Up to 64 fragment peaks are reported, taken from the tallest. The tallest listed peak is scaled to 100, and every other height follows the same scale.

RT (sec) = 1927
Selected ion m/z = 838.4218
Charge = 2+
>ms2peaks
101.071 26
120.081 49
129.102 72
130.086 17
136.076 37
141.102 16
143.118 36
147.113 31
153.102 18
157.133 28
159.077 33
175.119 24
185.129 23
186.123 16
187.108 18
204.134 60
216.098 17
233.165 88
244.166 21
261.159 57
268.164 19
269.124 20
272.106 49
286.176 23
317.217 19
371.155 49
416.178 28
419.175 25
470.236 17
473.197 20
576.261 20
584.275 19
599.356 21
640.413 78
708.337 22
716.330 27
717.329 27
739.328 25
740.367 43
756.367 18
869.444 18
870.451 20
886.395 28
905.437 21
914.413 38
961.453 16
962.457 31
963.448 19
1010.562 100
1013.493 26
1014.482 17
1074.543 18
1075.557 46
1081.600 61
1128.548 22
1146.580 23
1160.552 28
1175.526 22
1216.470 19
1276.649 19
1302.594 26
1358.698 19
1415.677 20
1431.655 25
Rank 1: FILSSGK[Carbamidomethyl]FYGDQEK
Estimated probability: 65%
Alternatives: nothing close
Neutral mass: 1674.829 Da
Fragment annotation:
- 147.113: y1 +K
- 576.261: y5
- 739.328: y6 +Y
- 886.395: y7 +F
- 1302.594: y11
- 1415.677: y12 +L
- 708.337: y12^2
- 261.159: b2 +FI
- 129.102: y1-18
- 130.086: y1-17
- 756.367: b13-18^2
- 233.165: a2
- 101.071: immonium Q
- 120.081: immonium F
- 136.076: immonium Y

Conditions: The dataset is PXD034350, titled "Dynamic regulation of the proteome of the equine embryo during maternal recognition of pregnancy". Origin (species): Equus caballus. Sample conditions: material: embryo (conceptus). For digestion, trypsin was used. Tandem mass spectra were obtained on Q Exactive HF by means of HCD fragmentation.